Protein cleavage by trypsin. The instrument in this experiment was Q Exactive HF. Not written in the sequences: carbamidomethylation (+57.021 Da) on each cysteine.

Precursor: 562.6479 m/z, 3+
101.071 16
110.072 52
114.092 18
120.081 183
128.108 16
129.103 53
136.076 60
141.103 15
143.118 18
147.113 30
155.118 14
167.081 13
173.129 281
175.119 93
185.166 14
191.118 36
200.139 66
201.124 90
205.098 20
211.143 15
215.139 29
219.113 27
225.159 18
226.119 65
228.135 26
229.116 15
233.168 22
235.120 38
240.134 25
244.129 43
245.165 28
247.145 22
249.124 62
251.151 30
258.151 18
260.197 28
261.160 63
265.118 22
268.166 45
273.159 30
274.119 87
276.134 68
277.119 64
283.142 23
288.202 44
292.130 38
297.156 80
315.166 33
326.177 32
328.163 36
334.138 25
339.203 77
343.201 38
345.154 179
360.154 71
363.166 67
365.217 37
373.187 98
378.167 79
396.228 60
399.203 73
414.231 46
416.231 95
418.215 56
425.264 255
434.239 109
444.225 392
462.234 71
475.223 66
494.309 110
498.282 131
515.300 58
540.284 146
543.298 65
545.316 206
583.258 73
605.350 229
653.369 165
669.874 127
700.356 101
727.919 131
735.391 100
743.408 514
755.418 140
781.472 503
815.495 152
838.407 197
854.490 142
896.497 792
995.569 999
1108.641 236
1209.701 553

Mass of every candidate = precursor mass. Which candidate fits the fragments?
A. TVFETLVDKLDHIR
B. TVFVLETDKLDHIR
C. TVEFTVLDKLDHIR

The peptide is TVFETLVDKLDHIR (A).

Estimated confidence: secure
Explained peaks: y1 175.119, y2 288.202, y3 425.264, y4 540.284, y5 653.369, y6 781.472, y7 896.497, y8 995.569, y8²⁺ 498.282, y9 1108.641, y10 1209.701, y10²⁺ 605.350, y11²⁺ 669.874, y12²⁺ 743.408, b2 201.124, a2 173.129, int. TL 215.139, int. DK 244.129, int. VF 247.145, int. FE-CO 249.124, int. HI 251.151, int. FE 277.119, int. VDK 343.201, int. FET-H2O 360.154, int. FET 378.167, immonium H 110.072, immonium F 120.081